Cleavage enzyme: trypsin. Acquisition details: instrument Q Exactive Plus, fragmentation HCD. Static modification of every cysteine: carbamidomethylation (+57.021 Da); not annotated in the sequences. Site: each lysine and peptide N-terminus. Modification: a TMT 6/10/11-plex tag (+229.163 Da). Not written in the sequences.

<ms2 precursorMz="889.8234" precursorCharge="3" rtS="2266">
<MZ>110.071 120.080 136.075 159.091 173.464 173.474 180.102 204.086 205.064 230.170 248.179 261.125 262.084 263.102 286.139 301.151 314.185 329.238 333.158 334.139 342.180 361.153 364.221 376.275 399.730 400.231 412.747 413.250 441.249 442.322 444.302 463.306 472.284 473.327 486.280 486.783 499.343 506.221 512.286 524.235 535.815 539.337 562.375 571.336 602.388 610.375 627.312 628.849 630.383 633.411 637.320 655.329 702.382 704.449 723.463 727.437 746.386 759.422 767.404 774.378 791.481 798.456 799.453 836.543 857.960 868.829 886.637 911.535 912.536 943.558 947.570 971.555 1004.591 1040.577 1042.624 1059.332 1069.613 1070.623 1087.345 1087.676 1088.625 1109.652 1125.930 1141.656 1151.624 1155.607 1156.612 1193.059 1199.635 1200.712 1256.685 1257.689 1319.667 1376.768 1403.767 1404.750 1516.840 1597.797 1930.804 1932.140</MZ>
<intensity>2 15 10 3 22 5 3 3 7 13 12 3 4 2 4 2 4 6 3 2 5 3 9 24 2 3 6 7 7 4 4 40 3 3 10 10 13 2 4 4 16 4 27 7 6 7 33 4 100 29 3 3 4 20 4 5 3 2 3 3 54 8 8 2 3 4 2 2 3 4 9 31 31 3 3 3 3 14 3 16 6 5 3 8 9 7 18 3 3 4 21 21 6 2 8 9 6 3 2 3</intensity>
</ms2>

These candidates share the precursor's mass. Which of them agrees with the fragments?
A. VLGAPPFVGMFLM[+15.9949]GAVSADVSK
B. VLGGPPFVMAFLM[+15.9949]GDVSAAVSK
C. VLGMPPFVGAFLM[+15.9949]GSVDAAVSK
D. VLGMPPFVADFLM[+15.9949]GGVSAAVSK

Option D: VLGMPPFVADFLM[+15.9949]GGVSAAVSK. b and y ions matched: 6 for A, 9 for B, 12 for C and 20 for D.

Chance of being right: 99%
Matched peaks: 120.080 = Imm-F, 205.064 = internal M[+15.9949]G, 230.170 = tag ion, 261.125 = internal LM[+15.9949], 262.084 = internal M[+15.9949]GG, 263.102 = internal DF, 286.139 = internal VAD, 301.151 = internal GGVS, 329.238 = b1, 334.139 = internal ADF, 342.180 = internal PPF, 361.153 = internal M[+15.9949]GGV, 376.275 = y1, 441.249 = internal PPFV, 442.322 = b2, 463.306 = y2, 499.343 = b3, 512.286 = internal PPFVA, 562.375 = y3, 602.388 = a4, 627.312 = internal PPFVAD, 630.383 = b4, 633.411 = y4, 704.449 = y5, 727.437 = b5, 791.481 = y6, 943.558 = a7, 947.570 = y8, 971.555 = b7, 1004.591 = y9, 1042.624 = a8, 1070.623 = b8, 1141.656 = b9, 1151.624 = y10, 1200.712 = y11-CH4SO, 1256.685 = b10, 1257.689 = b10 isotope, 1403.767 = b11, 1516.840 = b12
Likely interfering peptide: LTPQEIEDYLTNL/2 at m/z 889.47, with 444.302 = b2, 798.456 = b5, 911.535 = b6, 1040.577 = b7, 1155.607 = b8